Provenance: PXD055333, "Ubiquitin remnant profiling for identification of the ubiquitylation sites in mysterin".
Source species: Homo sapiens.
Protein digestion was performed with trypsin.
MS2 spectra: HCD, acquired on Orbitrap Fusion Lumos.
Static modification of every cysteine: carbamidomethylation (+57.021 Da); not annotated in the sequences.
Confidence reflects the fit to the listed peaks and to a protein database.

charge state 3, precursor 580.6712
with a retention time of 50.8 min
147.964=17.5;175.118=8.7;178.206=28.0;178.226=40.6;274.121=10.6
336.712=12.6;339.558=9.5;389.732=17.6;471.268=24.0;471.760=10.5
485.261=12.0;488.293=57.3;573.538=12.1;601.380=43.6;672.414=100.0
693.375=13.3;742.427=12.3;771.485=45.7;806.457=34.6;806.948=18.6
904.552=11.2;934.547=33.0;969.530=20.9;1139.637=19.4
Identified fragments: 175.118 is y1, 488.293 is y4, 601.380 is y5, 672.414 is y6, 336.712 is y6 2+, 771.485 is y7, 934.547 is y8, 693.375 is b5, 806.457 is b6, 969.530 is b7, 485.261 is b7 2+, 1139.637 is b9, 471.268 is y4-NH3, 274.121 is int(CI)
Plausible peptides:
1. KKLYCIYVAIGQKR: confident
Modifications: only the fixed ones
Calculated monoisotopic mass: 1738.9916 Da
Precursor mass error: +0.1 ppm
Matched intensity: 71%
Bonds covered: 7 of 13
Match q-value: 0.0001
Taxon: Homo sapiens
Order not shown by the fragments: K1-C5, G11-K13